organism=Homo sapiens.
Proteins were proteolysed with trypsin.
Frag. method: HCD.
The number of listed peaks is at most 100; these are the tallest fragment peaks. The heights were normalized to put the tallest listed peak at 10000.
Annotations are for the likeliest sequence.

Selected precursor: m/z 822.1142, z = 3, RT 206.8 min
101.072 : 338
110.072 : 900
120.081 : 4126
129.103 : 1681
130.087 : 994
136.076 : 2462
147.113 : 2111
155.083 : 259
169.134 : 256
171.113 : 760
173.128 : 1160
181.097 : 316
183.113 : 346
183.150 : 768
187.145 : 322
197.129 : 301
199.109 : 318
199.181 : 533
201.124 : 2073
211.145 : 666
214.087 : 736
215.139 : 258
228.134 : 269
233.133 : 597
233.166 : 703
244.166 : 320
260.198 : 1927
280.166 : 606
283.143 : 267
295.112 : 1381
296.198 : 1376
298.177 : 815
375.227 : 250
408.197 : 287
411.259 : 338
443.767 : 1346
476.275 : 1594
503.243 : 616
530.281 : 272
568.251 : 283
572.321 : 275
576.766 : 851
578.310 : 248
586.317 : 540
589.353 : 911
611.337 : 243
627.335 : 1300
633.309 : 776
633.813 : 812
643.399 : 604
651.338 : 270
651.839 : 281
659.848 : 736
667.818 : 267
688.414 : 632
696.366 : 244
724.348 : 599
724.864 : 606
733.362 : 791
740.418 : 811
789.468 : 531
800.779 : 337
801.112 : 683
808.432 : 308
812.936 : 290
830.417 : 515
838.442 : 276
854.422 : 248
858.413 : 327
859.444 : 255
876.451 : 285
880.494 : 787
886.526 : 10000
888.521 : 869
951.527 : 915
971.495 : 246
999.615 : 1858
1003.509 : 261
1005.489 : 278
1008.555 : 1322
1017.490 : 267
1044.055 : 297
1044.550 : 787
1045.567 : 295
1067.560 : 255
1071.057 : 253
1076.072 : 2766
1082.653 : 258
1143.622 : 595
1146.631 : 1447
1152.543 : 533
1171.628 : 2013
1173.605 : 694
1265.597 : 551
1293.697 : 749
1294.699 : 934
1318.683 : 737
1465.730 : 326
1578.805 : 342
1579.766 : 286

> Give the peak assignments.
101.072 immonium Q, 120.081 immonium F, 129.103 y1-H2O, 130.087 y1-NH3, 136.076 immonium Y, 147.113 y1, 171.113 PT-CO internal, 173.128 a2, 181.097 PT-H2O internal, 183.113 b2-H2O, 183.150 LP-CO internal, 187.145 IT-CO internal, 197.129 IT-H2O internal, 199.109 PT internal, 201.124 b2, 211.145 LP internal, 215.139 IT internal, 260.198 y2, 280.166 SLP-H2O internal, 295.112 FM[+15.9949] internal, 296.198 b3-H2O, 298.177 SLP internal, 375.227 y3, 408.197 FM[+15.9949]L internal, 411.259 b4, 443.767 y8++, 476.275 y4, 572.321 y5-NH3, 586.317 b11++, 589.353 y5, 627.335 PTVITD internal, 651.338 b12-NH3++, 651.839 b12-NH3++ M+1, 659.848 b12++, 688.414 y6, 724.348 b13-H2O++, 724.864 b13-NH3++, 733.362 b13++, 789.468 y7, 800.779 p-CH4SO+++, 801.112 p-CH4SO+++ M+1, 838.442 b15++, 880.494 b8, 886.526 y8, 951.527 b9, 999.615 y9, 1008.555 b10, 1045.567 b19++, 1067.560 y19-NH3++, 1076.072 y19++, 1143.622 a11, 1146.631 y10, 1171.628 b11, 1293.697 y11, 1294.699 y11 M+1, 1318.683 b12, 1465.730 b13, 1578.805 b14

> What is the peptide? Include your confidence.
#1 LSLPARNQAGYFM[+15.9949]LPTVITDIK (prob. 99%)